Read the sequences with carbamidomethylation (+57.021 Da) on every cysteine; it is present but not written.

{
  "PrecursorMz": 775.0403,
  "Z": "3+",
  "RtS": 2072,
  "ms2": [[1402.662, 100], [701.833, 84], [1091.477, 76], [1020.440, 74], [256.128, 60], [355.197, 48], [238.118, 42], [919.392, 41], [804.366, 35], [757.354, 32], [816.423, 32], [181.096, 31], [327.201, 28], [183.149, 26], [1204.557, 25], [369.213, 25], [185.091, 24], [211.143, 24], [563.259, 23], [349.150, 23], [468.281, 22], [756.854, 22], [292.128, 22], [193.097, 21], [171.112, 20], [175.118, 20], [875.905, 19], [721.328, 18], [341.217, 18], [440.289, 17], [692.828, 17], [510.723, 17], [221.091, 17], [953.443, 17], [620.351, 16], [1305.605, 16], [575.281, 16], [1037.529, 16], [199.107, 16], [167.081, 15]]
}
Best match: none found
Measured neutral mass: 2322.099 Da

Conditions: Digestion of the proteins employed trypsin. Precursors were fragmented using HCD.